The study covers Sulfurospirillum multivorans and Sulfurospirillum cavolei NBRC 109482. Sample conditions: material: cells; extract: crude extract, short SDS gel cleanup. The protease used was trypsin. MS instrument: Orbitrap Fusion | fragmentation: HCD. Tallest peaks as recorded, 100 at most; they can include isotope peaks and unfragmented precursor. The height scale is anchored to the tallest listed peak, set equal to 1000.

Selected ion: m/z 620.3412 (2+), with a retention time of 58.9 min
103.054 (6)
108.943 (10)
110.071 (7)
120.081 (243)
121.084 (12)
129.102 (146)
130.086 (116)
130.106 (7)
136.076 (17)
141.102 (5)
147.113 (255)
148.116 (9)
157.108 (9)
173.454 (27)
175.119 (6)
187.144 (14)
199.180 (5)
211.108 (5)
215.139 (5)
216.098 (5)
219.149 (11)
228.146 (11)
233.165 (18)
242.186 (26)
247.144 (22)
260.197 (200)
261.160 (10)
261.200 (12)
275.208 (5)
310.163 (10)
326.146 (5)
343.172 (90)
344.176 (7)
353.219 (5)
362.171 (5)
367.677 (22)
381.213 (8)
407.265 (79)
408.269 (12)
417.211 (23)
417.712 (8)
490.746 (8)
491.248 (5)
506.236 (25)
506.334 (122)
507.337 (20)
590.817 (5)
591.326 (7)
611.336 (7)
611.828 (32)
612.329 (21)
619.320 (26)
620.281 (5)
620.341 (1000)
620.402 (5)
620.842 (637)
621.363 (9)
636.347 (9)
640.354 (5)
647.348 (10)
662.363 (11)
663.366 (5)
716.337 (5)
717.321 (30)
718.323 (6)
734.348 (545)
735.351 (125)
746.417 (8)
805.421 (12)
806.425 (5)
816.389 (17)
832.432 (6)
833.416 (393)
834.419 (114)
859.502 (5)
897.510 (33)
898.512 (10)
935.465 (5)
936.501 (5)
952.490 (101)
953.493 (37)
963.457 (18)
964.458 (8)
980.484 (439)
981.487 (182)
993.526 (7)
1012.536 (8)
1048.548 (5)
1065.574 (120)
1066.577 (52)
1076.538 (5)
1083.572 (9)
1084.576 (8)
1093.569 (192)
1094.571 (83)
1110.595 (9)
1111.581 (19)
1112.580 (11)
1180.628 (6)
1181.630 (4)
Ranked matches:
1. RADYLDVFLK [firm]
Mods: none | Chemical formula: C58H90N14O16 | Share of listed intensity explained: 95% | Protein: Superoxide dismutase (sodB, A0AA86AJV3) | Taxon: Sulfurospirillum multivorans | Neutral mass: 1238.668 Da
Annotated peaks: 120.081 [immonium F], 121.084 [immonium F M+1], 129.102 [y1-H2O], 130.086 [y1-NH3], 130.106 [y1-H2O M+1], 136.076 [immonium Y], 147.113 [y1], 148.116 [y1 M+1], 219.149 [VF-CO internal], 228.146 [b2], 233.165 [FL-CO internal], 242.186 [y2-H2O], 247.144 [VF internal], 260.197 [y2], 261.160 [FL internal], 261.200 [y2 M+1], 310.163 [b5(2+)], 326.146 [b3-NH3], 343.172 [b3], 344.176 [b3 M+1], 362.171 [DVF internal], 367.677 [b6(2+)], 407.265 [y3], 408.269 [y3 M+1], 417.211 [b7(2+)], 417.712 [b7(2+) M+1], 490.746 [b8(2+)], 491.248 [YLDV internal], 506.236 [b4], 506.334 [y4], 507.337 [y4 M+1], 611.336 [precursor-H2O(2+)], 611.828 [precursor-NH3(2+)], 612.329 [precursor-NH3(2+) M+1], 620.341 [precursor(2+)], 620.842 [precursor(2+) M+1], 716.337 [b6-H2O], 717.321 [b6-NH3], 718.323 [b6-NH3 M+1], 734.348 [b6], 735.351 [b6 M+1], 805.421 [a7], 806.425 [a7 M+1], 816.389 [b7-NH3], 833.416 [b7], 834.419 [b7 M+1], 897.510 [y7], 898.512 [y7 M+1], 952.490 [a8], 953.493 [a8 M+1], 963.457 [b8-NH3], 964.458 [b8-NH3 M+1], 980.484 [b8], 981.487 [b8 M+1], 1012.536 [y8], 1065.574 [a9], 1066.577 [a9 M+1], 1076.538 [b9-NH3], 1083.572 [y9], 1084.576 [y9 M+1], 1093.569 [b9], 1094.571 [b9 M+1]